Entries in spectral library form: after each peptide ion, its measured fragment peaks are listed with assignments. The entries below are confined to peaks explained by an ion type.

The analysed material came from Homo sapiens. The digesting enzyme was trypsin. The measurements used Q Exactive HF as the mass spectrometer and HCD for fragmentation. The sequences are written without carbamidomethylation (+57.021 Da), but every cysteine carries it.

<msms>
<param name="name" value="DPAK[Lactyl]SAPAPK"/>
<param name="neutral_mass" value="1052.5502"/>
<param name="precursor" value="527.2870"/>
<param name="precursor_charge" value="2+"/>
<mz_values>213.088 226.155 244.165 266.114 284.125 412.256 469.770 484.237 570.328 770.439 841.480</mz_values>
<intensity_values>298 194 999 195 341 299 244 209 663 356 266</intensity_values>
<ann>"b_2" "y_2-H2O" "y_2" "b_3-H2O" "b_3" "y_4" "y_9²⁺" "b_4" "y_6" "y_7" "y_8"</ann>
</msms>
Probability: 0.90

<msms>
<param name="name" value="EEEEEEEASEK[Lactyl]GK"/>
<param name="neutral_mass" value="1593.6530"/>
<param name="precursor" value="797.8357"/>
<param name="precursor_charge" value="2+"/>
<mz_values>204.135 231.097 241.082 259.093 370.125 388.138 404.250 499.168 517.181 533.291 620.325 628.210 691.364 802.401 820.404 931.435 949.450 1078.487 1189.528 1207.524 1336.579</mz_values>
<intensity_values>329 371 999 855 555 327 473 240 70 183 504 120 497 131 383 83 544 284 72 150 76</intensity_values>
<ann>"y_2" "a_2" "b_2-H2O" "b_2" "b_3-H2O" "b_3" "y_3" "b_4-H2O" "b_4" "y_4" "y_5" "b_5-H2O" "y_6" "y_7-H2O" "y_7" "y_8-H2O" "y_8" "y_9" "y_10-H2O" "y_10" "y_11"</ann>
</msms>
Probability: 0.90